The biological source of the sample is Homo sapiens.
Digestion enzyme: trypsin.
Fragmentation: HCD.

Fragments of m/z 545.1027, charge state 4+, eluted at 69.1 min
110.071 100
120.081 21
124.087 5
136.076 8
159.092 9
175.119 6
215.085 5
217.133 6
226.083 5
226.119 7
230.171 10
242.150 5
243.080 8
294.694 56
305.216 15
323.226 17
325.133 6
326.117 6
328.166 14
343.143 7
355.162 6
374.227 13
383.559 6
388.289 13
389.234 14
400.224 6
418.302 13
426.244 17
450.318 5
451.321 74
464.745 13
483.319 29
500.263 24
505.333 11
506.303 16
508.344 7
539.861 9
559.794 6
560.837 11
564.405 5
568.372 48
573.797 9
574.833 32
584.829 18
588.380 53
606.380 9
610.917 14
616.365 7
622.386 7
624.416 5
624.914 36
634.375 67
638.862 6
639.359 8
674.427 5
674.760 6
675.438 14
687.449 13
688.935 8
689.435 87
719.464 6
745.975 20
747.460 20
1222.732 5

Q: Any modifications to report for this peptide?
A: Yes, the peptide is modified: a TMTpro tag on the N-terminus, a TMTpro tag on K1 and a TMTpro tag on K11.

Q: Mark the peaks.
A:
451.321 y1+ +K[TMTpro]
588.380 y2+ +H
294.694 y2++
687.449 y3+ +V
483.319 b3++ +[TMTpro]-K[TMTpro]LD
539.861 b4++ +I
568.372 b5++ +G
624.914 b6++ +L
689.435 b7++ +E
745.975 b8++ +L
110.071 imm. H
305.216 intact tag

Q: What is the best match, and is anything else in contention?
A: [TMTpro]-K[TMTpro]LDIGLELVHK[TMTpro]
Reliability: very strong, 99%

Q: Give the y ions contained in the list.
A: y1, y2 and y3.

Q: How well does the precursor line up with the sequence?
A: The calculated value is m/z 545.1014, and the resulting error is +2.4 ppm.

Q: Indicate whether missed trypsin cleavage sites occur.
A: missed=1; after K1.

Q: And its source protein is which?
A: Tudor and KH domain-containing protein (TDRKH, Q9Y2W6), residues 479 to 489.